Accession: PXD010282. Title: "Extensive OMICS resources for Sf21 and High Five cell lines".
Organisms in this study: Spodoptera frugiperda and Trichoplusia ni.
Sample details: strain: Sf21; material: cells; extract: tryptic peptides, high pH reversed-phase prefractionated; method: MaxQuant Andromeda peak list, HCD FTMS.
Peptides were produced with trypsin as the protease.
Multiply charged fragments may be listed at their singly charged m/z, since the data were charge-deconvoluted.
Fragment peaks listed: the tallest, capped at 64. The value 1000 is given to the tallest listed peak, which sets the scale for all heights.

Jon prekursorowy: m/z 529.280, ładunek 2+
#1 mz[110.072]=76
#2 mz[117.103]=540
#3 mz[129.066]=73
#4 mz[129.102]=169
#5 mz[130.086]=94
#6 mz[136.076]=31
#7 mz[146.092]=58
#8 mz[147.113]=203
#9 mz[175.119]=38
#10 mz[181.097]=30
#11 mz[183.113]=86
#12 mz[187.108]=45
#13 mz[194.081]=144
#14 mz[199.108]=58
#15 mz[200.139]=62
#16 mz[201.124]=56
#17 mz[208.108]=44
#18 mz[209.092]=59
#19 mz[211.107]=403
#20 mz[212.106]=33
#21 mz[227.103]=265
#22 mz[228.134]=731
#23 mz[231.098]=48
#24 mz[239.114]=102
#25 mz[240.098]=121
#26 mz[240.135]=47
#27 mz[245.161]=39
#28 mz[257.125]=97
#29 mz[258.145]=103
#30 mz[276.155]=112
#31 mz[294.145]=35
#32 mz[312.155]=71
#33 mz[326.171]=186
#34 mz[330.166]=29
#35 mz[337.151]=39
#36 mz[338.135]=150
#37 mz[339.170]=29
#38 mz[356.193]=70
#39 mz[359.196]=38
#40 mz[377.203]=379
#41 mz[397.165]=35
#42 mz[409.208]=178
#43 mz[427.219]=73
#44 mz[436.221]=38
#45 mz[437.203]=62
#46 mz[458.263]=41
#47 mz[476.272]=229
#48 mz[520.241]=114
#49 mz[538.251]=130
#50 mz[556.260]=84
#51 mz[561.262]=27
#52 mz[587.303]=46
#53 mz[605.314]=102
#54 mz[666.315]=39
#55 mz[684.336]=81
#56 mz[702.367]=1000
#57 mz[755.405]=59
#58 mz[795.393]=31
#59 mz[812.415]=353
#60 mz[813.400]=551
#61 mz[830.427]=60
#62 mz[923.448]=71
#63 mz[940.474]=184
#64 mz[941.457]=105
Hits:
1) VQQPEVTEK (confidence 0.99)
PTMs: none; Elemental formula: C45H76N12O17; Cleavages seen: 7 of 8; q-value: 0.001; Residues whose order the peaks leave open: V1-Q2
Ions assigned: y1+ +K = 147.113, y2+ +E = 276.155, y3+ +T = 377.203, y4+ +V = 476.272, y5+ +E = 605.314, y6+ +P = 702.367, y7+ +Q = 830.427, b2+ +VQ = 228.134, b3+ +Q = 356.193, y1-H2O+ = 129.102, y1-NH3+ = 130.086, y2-H2O+ = 258.145, y3-H2O+ = 359.196, y4-H2O+ = 458.263, y5-H2O+ = 587.303, y7-H2O+ = 812.415, y7-NH3+ = 813.400, y8-H2O+ = 940.474, y8-NH3+ = 941.457, b2-NH3+ = 211.107, b3-NH3+ = 339.170, b4-NH3+ = 436.221, a2+ = 200.139, int(VT-H2O) = 183.113, int(PE-CO) = 199.108, int(VT) = 201.124, int(PE-H2O) = 209.092, int(PE) = 227.103, int(TE) = 231.098, int(QQ) = 257.125, int(EVT-H2O) = 312.155, int(PEV) = 326.171, int(EVT) = 330.166, int(PEVT) = 427.219, int(PEVTE) = 556.260